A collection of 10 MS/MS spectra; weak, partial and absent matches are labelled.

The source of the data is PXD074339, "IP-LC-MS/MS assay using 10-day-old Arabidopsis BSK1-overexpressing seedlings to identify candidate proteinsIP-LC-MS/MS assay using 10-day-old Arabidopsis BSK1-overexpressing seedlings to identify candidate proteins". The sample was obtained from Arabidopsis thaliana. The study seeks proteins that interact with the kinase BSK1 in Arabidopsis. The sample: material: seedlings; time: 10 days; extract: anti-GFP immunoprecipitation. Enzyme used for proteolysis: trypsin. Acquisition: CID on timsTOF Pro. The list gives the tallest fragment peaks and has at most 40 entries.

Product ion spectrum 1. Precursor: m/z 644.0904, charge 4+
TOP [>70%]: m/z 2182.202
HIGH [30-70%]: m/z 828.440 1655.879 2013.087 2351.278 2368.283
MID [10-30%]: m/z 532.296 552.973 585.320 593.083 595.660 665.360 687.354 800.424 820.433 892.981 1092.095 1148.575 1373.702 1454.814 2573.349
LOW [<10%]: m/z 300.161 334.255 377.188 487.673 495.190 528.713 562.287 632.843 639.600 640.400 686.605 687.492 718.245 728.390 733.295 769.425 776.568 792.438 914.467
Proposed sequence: GFWGLEVKPGKPQAYNPKNEQGK as its M+1 isotope
Assignment confidence: fairly confident
Mods: none | Calculated monoisotopic mass: 2571.3234 Da | Bond coverage: 7 of 22
Labelled peaks: 300.161 GLE internal | 639.600 prec-NH3(4+) | 687.354 y_12(2+) | 800.424 y_7 | 828.440 y_15(2+) | 914.467 y_8 | 1148.575 y_10 | 1373.702 y_12 | 1655.879 y_15 | 2182.202 y_20 | 2351.278 y_21-NH3 | 2368.283 y_21

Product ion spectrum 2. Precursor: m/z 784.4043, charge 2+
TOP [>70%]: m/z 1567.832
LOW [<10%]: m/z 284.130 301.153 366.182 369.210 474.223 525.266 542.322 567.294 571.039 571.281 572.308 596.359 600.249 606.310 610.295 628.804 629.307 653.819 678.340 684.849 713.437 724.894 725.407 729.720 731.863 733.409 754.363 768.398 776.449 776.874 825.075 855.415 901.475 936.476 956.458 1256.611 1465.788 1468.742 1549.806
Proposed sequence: VLVDK(cam)TTGSSYNAR
Assignment confidence: doubtful
Labelled peaks: 571.281 y_10(2+) | 610.295 y_5 | 628.804 y_11(2+) | 678.340 y_12(2+) | 713.437 b_6 | 754.363 y_7 | 855.415 y_8 | 956.458 y_9 | 1256.611 y_11 | 1468.742 y_13 | 1567.832 prec

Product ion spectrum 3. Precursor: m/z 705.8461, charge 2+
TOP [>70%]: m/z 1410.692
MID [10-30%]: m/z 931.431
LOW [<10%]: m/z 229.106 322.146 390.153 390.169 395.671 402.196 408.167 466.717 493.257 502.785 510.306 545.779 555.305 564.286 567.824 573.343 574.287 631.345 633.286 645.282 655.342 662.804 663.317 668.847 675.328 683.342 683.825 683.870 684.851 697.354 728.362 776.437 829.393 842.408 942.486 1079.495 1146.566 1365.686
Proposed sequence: TYGFLTPEFWK plus a sodium ion in place of a proton (+21.982 Da), site not determined
Assignment confidence: tentative
Labelled peaks: 322.146 b_3 | 564.286 b_5-H2O | 683.342 b_6 | 829.393 y_6 | 931.431 b_8 | 942.486 y_7 | 1146.566 y_9 | 1410.692 prec

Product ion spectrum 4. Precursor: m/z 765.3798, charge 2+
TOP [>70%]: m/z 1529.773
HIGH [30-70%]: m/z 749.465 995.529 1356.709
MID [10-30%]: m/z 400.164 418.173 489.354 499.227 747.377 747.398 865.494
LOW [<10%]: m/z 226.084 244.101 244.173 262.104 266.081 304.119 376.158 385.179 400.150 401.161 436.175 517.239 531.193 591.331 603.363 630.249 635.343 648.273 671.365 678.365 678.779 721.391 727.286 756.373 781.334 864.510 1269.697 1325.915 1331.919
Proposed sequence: SSSSSVMDPYKTLK
Assignment confidence: leaning
Labelled peaks: 262.104 b_3 | 436.175 b_5 | 648.273 b_7-H2O | 749.465 y_6 | 756.373 prec-H2O(2+) | 995.529 y_8

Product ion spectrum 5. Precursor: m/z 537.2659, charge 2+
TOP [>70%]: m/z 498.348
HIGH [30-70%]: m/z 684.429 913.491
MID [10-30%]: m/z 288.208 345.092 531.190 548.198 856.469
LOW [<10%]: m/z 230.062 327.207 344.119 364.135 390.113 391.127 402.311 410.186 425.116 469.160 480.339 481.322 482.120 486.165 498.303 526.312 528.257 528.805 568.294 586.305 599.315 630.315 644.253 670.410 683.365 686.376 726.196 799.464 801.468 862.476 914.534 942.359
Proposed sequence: C(cam)GGDWPLLR
Assignment confidence: confident
Mods: carbamidomethylation on C1 | Calculated monoisotopic mass: 1072.5124 Da | Precursor error: +4.5 ppm | Bond coverage: 6 of 8 | Cleavage: one end was not made by the enzyme
Labelled peaks: 288.208 y_2 | 390.113 b_4 | 480.339 y_4-H2O | 481.322 y_4-NH3 | 498.348 y_4 | 528.257 prec-H2O(2+) | 684.429 y_5 | 799.464 y_6 | 856.469 y_7 | 913.491 y_8

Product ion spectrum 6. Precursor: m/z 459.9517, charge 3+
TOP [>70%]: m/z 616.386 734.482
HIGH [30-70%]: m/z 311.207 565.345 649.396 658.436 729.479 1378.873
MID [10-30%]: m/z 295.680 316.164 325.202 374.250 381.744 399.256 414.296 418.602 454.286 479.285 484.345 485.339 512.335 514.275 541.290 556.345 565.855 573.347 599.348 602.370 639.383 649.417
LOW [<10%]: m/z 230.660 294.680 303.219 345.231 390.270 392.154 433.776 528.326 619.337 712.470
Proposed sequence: RK(cam)GIHIINLTR
Assignment confidence: doubtful
Competing matches: (cam)-RKGIHIINLTR (doubtful)
These differ only in where the modification sits.
Labelled peaks (top candidate): 325.202 b_5(2+) | 381.744 b_6(2+) | 454.286 prec-NH3(3+) | 512.335 b_4 | 602.370 b_10(2+) | 616.386 y_5 | 649.396 b_5

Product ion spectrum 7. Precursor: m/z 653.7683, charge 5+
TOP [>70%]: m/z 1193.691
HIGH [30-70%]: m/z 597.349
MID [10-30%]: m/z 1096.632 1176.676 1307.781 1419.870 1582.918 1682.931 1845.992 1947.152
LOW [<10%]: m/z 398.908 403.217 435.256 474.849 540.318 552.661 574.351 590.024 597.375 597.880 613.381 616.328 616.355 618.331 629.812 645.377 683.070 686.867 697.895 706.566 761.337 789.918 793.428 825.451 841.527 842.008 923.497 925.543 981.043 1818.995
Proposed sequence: FISKPN(deam)EVHKHPPAVYLLPPAREQLNLR
Assignment confidence: tentative
Labelled peaks: 403.217 HPPA internal | 540.318 y_9-NH3(2+) | 597.349 y_10(2+) | 645.377 y_11-NH3(2+) | 923.497 b_16(2+) | 925.543 y_16(2+) | 1096.632 y_9 | 1176.676 y_10-NH3 | 1193.691 y_10 | 1419.870 y_12 | 1582.918 y_13 | 1682.931 b_15 | 1845.992 b_16 | 1947.152 y_17

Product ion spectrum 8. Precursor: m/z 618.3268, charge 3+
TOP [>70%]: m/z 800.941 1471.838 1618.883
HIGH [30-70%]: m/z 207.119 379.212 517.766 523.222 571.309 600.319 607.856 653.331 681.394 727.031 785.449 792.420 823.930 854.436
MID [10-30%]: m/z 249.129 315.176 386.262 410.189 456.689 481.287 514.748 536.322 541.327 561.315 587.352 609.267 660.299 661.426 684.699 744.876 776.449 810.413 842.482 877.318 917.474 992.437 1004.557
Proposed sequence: SFEQFGPVK(cam)DIYLPR
Assignment confidence: doubtful
Competing matches: SFEQFGPVKD(cam)IYLPR (doubtful)
These differ only in where the modification sits.
Labelled peaks (top candidate): 607.856 y_10(2+) | 653.331 b_11(2+) | 681.394 y_11(2+) | 800.941 y_13-H2O(2+) | 1618.883 y_13

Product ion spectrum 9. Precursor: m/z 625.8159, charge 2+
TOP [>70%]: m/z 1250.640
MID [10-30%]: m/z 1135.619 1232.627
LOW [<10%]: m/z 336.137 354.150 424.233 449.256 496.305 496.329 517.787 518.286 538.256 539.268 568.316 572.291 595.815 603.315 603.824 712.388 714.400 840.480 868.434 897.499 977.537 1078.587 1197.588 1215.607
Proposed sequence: DTHK(cam)SEIAHR
Assignment confidence: tentative
Labelled peaks: 336.137 b_3-H2O | 354.150 b_3 | 449.256 y_7(2+) | 496.305 y_4 | 517.787 y_8(2+) | 518.286 y_8(2+) iso1 | 539.268 b_4 | 568.316 y_9(2+) | 712.388 y_6 | 868.434 b_7 | 897.499 y_7 | 1135.619 y_9 | 1250.640 prec

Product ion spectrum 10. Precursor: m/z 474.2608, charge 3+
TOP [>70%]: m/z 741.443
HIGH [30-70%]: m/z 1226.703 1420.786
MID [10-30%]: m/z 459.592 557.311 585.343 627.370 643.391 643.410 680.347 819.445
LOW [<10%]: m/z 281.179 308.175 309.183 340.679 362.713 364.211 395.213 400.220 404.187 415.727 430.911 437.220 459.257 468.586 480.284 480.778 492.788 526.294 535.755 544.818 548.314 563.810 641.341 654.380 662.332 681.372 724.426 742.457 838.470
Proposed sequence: (cam)-HIEKDPALERR
Assignment confidence: doubtful
Competing matches: H(cam)IEKDPALERR (doubtful)
These differ only in where the modification sits.
Labelled peaks (top candidate): 308.175 b_2 | 340.679 b_5(2+) | 362.713 y_6-NH3(2+) | 437.220 b_3 | 468.586 prec-NH3(3+) | 492.788 y_8(2+) | 557.311 y_9(2+) | 627.370 y_5-NH3 | 662.332 b_5-H2O | 680.347 b_5 | 724.426 y_6-NH3 | 741.443 y_6 | 838.470 y_7-H2O | 1226.703 y_10 | 1420.786 prec